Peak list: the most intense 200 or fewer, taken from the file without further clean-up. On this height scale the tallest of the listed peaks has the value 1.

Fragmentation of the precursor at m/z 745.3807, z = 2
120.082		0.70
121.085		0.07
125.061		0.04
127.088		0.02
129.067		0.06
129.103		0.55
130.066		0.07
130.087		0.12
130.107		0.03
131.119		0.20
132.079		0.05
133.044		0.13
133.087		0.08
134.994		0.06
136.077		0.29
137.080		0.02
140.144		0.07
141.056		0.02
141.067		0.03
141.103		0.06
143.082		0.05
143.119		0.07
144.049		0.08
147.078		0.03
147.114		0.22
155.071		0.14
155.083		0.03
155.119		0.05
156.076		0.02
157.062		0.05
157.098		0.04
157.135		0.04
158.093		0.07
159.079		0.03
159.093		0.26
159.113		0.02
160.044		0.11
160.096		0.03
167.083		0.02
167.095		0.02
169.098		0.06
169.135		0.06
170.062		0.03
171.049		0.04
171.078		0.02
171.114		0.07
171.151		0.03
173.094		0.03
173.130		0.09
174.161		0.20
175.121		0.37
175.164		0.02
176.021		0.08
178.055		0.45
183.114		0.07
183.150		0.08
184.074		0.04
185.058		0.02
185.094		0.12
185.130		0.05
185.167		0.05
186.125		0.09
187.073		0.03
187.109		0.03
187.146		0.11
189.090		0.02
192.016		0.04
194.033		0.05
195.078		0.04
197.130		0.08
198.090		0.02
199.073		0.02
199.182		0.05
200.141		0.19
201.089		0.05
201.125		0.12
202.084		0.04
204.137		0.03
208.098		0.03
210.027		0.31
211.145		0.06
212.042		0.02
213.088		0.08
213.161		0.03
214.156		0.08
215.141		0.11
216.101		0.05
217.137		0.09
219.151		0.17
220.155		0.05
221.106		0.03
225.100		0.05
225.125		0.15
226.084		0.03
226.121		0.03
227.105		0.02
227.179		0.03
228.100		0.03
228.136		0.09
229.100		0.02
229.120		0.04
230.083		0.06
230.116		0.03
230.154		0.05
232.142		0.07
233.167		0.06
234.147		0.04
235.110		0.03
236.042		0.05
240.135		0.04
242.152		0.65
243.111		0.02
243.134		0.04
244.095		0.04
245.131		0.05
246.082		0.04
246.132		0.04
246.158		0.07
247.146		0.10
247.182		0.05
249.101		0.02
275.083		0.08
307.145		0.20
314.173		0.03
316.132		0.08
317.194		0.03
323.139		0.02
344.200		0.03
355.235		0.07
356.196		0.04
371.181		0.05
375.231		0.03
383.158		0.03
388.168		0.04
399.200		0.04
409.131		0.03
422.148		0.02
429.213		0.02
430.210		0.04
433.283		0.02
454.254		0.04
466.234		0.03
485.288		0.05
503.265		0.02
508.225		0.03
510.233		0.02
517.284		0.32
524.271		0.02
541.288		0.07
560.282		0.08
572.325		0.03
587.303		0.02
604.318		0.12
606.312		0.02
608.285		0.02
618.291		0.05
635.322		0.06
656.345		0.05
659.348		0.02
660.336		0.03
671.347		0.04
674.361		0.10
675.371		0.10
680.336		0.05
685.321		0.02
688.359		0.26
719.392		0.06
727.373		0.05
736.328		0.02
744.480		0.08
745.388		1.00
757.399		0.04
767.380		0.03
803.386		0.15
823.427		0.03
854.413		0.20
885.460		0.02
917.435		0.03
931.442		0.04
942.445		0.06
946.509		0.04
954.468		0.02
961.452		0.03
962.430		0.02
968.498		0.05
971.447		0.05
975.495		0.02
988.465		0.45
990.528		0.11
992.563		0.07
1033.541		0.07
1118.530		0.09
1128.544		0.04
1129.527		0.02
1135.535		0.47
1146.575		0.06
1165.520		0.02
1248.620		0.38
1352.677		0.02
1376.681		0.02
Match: LQLFGQDFSHAAR 99%
Mods: none | Calculated mass: 1488.7474 Da | Source protein: Rho GTPase-activating protein 45 (ARHGAP45, Q92619) | Protein positions: 756-768 | Species: Homo sapiens | Observed mass: 1488.747 Da | Stretches of unproven order: none
Fragment annotation:
175.121 y1
246.158 y2
317.194 y3
454.254 y4
541.288 y5
688.359 y6
803.386 y7
931.442 y8
988.465 y9
1135.535 y10
1248.620 y11
1376.681 y12
242.152 b2
355.235 b3
158.093 y1-NH3
971.447 y9-NH3
680.336 y12-NH3++
225.125 b2-NH3
214.156 a2
745.388 precursor++
120.082 imm F
121.085 imm F M+1

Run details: Sample organism: Homo sapiens. Proximity-labelling proteomics to find proteins interacting with the Kv1.3 potassium channel in Jurkat T cells. TurboID was fused to the N or C terminus of Kv1.3, or to a C-terminal fusion lacking the PDZ-binding motif, and stably expressed. Biotinylated proteins (streptavidin pull-down) and whole-cell proteomes were compared with untransduced control cells (n=3 per group). Sample details: strain: Jurkat clone E6-1; material: cells; medium: RPMI-1640 with 10% FBS. The digesting enzyme was trypsin. Run on Q Exactive. Fragments with a clear isotope pattern were recalculated as singly charged ions.